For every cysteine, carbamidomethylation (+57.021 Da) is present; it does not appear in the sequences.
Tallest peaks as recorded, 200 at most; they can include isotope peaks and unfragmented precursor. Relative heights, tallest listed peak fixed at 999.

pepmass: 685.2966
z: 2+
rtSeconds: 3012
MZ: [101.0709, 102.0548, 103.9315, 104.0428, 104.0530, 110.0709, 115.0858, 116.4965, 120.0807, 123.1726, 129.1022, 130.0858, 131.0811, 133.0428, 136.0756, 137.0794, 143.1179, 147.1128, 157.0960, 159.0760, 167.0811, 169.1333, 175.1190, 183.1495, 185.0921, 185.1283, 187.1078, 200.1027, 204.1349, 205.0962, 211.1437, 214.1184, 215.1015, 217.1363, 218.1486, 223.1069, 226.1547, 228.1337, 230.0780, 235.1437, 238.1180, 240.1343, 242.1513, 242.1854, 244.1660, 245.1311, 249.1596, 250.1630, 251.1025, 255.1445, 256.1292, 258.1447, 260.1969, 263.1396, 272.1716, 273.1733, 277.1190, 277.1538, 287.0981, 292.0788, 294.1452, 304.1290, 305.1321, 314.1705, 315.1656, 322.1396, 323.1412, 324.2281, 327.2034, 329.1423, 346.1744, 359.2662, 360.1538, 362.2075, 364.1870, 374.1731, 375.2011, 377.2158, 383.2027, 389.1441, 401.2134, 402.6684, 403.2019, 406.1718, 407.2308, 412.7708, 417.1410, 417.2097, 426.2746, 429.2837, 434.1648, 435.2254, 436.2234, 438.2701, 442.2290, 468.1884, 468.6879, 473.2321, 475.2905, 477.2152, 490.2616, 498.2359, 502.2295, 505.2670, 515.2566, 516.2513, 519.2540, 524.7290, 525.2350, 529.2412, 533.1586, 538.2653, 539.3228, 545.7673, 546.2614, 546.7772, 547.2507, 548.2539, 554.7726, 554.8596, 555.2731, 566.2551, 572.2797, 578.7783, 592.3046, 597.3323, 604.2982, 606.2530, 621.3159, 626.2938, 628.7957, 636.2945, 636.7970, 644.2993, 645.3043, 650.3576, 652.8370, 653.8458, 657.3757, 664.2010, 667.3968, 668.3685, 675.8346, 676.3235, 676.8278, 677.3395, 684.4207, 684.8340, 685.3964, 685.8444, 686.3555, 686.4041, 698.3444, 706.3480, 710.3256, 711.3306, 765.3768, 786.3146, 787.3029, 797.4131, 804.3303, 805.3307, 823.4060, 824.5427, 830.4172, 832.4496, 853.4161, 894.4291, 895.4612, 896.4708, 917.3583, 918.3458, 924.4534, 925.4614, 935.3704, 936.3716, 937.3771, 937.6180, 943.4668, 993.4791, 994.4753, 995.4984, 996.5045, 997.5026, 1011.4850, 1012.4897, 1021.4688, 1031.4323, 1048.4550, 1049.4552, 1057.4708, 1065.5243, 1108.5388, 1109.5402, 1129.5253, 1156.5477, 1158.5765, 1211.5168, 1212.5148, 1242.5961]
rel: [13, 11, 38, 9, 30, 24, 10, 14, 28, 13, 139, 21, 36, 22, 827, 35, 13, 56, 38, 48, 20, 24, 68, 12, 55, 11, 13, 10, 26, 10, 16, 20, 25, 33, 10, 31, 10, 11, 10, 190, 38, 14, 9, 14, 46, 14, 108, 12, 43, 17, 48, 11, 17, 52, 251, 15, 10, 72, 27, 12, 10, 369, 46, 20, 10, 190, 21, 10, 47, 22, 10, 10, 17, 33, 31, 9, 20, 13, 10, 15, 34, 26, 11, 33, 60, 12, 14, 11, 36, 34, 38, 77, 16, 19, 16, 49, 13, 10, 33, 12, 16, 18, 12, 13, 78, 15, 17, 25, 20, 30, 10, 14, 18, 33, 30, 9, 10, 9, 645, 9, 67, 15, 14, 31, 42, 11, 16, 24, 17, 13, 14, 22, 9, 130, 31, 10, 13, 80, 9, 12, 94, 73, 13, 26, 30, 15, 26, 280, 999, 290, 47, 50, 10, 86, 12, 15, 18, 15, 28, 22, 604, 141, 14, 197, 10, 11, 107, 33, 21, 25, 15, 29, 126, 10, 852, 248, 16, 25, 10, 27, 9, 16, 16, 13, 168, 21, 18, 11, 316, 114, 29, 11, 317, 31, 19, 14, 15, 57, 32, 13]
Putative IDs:
1. ASYLMCENEPR | 99%
Molecular formula: C56H88N16O20S2 | Calculated mass: 1368.5802 Da | Matched intensity: 46% | Backbone bonds with an ion: 9 of 10 | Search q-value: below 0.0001 | Residues whose order the peaks leave open: A1-S2
Fragment annotation:
m/z 102.0548: imm. E
m/z 104.0530: imm. M
m/z 131.0811: a2
m/z 133.0428: imm. C(cam)
m/z 136.0756: imm. Y
m/z 137.0794: imm. Y 13C
m/z 159.0760: b2
m/z 175.1190: y1
m/z 217.1363: internal-LM-CO
m/z 223.1069: internal-SY-CO
m/z 245.1311: internal-LM
m/z 249.1596: internal-YL-CO
m/z 250.1630: internal-YL-CO 13C
m/z 251.1025: internal-SY
m/z 255.1445: y2-NH3
m/z 272.1716: y2
m/z 273.1733: y2 13C
m/z 277.1538: internal-YL
m/z 292.0788: internal-MC
m/z 294.1452: a3
m/z 304.1290: b3-H2O
m/z 305.1321: b3-H2O 13C
m/z 322.1396: b3
m/z 323.1412: b3 13C
m/z 346.1744: internal-SYL-H2O
m/z 364.1870: internal-SYL
m/z 383.2027: y3-H2O
m/z 401.2134: y3
m/z 402.6684: y6^2
m/z 407.2308: a4
m/z 417.2097: b4-H2O
m/z 435.2254: b4
m/z 468.1884: y7^2
m/z 468.6879: y7^2 13C
m/z 515.2566: y4
m/z 524.7290: y8^2
m/z 525.2350: y8^2 13C
m/z 626.2938: y5-H2O
m/z 644.2993: y5
m/z 645.3043: y5 13C
m/z 786.3146: y6-H2O
m/z 787.3029: y6-NH3
m/z 804.3303: y6
m/z 805.3307: y6 13C
m/z 917.3583: y7-H2O
m/z 918.3458: y7-NH3
m/z 935.3704: y7
m/z 936.3716: y7 13C
m/z 937.3771: y7 13C2
m/z 1031.4323: y8-NH3
m/z 1048.4550: y8
m/z 1049.4552: y8 13C
m/z 1211.5168: y9
m/z 1212.5148: y9 13C
Probable co-eluting peptide: YVPSAFNSQTTR (2+, m/z 685.84): b2 263.1396, y3 377.2158, y5 592.3046, y6 706.3480, y7 853.4161, y8 924.4534, y9 1011.4850, y10 1108.5388

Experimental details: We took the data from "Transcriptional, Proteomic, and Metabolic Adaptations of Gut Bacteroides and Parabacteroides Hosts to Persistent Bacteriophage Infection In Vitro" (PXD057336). Enzymatic digestion was performed using trypsin. The instrument was Orbitrap Exploris 480, and the fragmentation method was HCD.